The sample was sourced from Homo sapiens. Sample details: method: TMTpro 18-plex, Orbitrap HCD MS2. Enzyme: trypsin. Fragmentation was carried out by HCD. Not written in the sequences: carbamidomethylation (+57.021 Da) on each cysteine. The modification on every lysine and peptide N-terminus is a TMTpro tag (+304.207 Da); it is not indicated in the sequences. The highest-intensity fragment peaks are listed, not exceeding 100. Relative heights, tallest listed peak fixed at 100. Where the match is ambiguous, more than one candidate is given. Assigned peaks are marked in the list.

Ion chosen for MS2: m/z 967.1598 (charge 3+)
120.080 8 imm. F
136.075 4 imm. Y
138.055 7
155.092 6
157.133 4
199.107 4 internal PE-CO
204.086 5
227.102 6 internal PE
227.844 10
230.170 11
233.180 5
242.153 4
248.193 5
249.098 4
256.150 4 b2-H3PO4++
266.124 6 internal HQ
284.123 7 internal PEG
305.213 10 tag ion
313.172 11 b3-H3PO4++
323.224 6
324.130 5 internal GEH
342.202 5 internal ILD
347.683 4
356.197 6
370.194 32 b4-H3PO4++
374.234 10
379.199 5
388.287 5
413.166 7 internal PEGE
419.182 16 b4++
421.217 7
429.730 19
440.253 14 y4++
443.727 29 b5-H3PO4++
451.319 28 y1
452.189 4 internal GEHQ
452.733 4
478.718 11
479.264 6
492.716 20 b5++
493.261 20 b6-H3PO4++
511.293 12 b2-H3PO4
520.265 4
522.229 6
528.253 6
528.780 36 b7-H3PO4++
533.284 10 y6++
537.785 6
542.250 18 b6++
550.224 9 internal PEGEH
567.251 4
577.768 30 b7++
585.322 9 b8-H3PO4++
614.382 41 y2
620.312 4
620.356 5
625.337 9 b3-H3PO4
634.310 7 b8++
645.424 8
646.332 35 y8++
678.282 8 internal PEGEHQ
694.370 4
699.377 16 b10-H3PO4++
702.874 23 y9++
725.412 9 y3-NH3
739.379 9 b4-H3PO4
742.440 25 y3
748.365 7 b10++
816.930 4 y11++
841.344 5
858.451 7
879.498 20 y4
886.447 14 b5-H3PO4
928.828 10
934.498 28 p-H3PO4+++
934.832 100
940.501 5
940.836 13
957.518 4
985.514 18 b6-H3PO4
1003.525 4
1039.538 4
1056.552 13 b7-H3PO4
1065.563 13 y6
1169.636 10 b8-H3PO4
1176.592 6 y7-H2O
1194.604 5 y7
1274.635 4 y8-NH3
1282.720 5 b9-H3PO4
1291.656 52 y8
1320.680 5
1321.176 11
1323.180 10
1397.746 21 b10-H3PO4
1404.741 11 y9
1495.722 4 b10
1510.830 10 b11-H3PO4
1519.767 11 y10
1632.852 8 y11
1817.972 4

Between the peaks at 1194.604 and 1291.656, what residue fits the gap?
Delta = 97.052; match: proline (P) (residue mass 97.053).

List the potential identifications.
S(ph)HNNFVAILDLPEGEHQYK (secure)

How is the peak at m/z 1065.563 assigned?
m/z 1065.563, ion y6, the last 6 residues (GEHQYK), charge 1+.

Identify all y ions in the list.
y1, y2, y3, y4, y6, y7, y8, y9, y10 and y11.

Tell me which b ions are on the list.
b4, b5, b6, b7, b8 and b10.